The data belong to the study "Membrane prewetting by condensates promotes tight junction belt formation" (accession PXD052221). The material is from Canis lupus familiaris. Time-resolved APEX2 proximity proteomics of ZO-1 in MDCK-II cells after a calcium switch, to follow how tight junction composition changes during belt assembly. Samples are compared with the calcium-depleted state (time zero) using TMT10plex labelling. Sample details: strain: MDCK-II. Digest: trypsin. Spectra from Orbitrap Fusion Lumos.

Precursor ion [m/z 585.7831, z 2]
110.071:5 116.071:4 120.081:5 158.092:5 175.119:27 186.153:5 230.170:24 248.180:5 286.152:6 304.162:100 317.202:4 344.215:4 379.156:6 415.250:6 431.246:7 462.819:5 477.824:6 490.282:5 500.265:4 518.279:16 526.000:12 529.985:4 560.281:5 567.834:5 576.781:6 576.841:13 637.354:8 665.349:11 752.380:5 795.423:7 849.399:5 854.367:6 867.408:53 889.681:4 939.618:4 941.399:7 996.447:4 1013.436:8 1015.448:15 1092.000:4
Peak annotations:
y1 175.119
y2 304.162
y7 854.367
b1 317.202
b2 431.246
b3 518.279
b4 665.349
b5 752.380
b6 867.408
b7 996.447
y1-NH3 158.092
y2-H2O 286.152
b3-H2O 500.265
b6-H2O 849.399
a3 490.282
a4 637.354
parent-H2O 2+ 576.781
Imm-F 120.081
whole tag 230.170
Candidate sequences:
1. [TMT6plex]-SNSFSDER - 99%
Modifications: a TMT 6/10/11-plex tag on the N-terminus
Precursor mass error: +0.1 ppm
Cleavages seen: 7 of 7
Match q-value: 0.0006
From protein: AHNAK nucleoprotein (AHNAK, A0A8C0MJ24)
Position in protein: 6031-6038
Measured neutral mass: 1169.552 Da